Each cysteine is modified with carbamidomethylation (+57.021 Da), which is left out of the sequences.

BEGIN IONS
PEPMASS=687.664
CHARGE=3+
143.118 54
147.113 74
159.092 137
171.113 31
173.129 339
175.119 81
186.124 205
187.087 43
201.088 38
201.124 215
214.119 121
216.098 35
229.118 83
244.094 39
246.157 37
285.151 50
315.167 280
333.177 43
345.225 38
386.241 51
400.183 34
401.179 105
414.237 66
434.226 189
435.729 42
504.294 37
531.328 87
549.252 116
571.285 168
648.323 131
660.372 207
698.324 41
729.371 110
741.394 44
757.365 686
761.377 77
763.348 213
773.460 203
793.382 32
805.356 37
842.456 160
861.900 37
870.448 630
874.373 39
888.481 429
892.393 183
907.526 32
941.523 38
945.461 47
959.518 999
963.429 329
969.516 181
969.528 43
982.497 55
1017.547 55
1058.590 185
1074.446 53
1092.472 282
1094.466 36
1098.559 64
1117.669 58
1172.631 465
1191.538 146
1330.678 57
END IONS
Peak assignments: int(GL-CO) 143.118, y1 147.113, immonium W 159.092, int(GL) 171.113, int(EA) 201.088, int(VE-CO) 201.124, int(VE) 229.118, y3-H2O 315.167, y3 333.177, b3 401.179, y4 434.226, b7++ 435.729, y5 549.252, b5 571.285, y6 648.323, a6 729.371, b6 757.365, y7 763.348, a7 842.456, b7 870.448, y8-H2O 874.373, y8 892.393, a8 941.523, y9 963.429, b8 969.516, y10 1092.472, b9 1098.559, y11 1191.538
Top hit: REN(+0.98)GLWIVEAEDVDTGEK
Estimated confidence: 98%
Mods: deamidation on N3; Theoretical neutral mass: 2059.9698 Da; Matched intensity: 52%; Backbone bonds with an ion: 13 of 17; Measured neutral mass: 2059.970 Da; Order not fixed by the main ion series: R1-N3, G4-L5, G16-E17

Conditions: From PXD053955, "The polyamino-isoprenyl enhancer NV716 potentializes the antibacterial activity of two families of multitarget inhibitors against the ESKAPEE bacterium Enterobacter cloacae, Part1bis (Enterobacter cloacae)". This one is from Enterobacter cloacae. Sample conditions: strain: ATCC 23355; material: cell lysate; extract: streptavidin enrichment of click-labelled proteins. Cleavage enzyme: trypsin. Instrument of acquisition: Q Exactive Plus. Fragments with a clear isotope pattern were recalculated as singly charged ions.